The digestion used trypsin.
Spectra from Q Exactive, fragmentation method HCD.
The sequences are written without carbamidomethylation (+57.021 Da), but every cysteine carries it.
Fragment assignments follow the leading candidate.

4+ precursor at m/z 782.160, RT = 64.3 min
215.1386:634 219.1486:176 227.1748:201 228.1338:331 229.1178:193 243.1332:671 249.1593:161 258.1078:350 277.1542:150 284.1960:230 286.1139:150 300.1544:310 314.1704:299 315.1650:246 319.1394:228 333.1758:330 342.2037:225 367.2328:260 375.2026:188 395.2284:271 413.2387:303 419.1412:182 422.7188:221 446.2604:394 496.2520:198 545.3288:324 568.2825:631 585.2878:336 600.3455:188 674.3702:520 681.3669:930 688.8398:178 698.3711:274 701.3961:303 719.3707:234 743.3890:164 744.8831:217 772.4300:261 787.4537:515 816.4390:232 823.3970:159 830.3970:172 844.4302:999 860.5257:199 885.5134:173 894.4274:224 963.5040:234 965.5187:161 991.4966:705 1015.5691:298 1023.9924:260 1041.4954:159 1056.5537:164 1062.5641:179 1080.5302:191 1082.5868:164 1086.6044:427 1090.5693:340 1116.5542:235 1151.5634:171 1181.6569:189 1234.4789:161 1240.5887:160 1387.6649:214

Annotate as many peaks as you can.
333.18  y3 +EGK
446.26  y4 +I
545.33  y5 +V
674.37  y6 +E
787.45  y7 +L
1015.57  y9 +DL
1086.60  y10 +A
600.35  y11^2 +I
568.28  b5
681.37  b6 +I
844.43  b7 +Y
422.72  b7^2
991.50  b8 +F
496.25  b8^2
1090.57  b9 +V
744.88  b13^2
315.17  y3-H2O
823.40  b15-NH3^2
816.44  a7
963.50  a8
215.14  int(EI-CO)
227.17  int(LL)
228.13  int(NI)
229.12  int(DL)
243.13  int(EI)
249.16  int(IY-CO)
277.15  int(IY)
286.11  int(GNN)
300.15  int(IAD)
342.20  int(DLL)
413.24  int(IADL)

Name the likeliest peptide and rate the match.
RNAPEIYFVGNNISSTYIADLLEVIEGK (prob. 99%)

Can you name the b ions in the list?
b5, b6, b7, b8, b9 and b13.

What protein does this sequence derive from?
Glucose-6-phosphate isomerase (pgi, A3DBX9, Acetivibrio thermocellus), residues 108 to 135.